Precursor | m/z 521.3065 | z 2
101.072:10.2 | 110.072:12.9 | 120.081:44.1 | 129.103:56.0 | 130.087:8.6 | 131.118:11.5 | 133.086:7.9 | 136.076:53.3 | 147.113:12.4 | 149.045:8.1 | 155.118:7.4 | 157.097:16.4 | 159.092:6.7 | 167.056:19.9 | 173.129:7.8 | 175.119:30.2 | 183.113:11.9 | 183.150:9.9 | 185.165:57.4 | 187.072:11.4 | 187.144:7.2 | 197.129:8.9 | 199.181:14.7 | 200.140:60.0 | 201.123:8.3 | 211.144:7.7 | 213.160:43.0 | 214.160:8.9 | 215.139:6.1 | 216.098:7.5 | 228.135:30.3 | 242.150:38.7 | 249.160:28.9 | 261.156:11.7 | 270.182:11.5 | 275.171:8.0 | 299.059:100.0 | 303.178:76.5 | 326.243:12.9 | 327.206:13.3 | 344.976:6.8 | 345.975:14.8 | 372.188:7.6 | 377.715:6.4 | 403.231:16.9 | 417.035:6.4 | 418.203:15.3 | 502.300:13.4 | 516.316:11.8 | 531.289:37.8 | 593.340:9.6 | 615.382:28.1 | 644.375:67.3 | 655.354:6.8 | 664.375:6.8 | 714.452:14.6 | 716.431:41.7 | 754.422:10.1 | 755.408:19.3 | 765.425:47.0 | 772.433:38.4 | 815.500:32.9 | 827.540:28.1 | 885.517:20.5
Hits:
#1 GVLQLLDQR [0.99]
Modified residues: none; Intensity explained: 29%; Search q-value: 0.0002; Species: Trypanosoma brucei; Neutral mass: 1040.598 Da; Order not fixed by the main ion series: G1-V2
Marked peaks: [(175.12, "y1"), (303.18, "y2"), (418.20, "y3"), (531.29, "y4"), (644.38, "y5"), (772.43, "y6"), (885.52, "y7"), (157.10, "b2"), (270.18, "b3"), (754.42, "y6-H2O"), (755.41, "y6-NH3"), (377.72, "y6-H2O^2"), (129.10, "a2"), (101.07, "immonium Q")]

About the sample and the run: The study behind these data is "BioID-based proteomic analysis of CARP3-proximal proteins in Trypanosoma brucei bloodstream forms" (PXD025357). The sample was sourced from Trypanosoma brucei. The sample: material: cells; time: bloodstream form. The protease used was trypsin. The mass spectrometer used for acquisition was Q Exactive. Note that fragments of known charge are reported as if singly charged.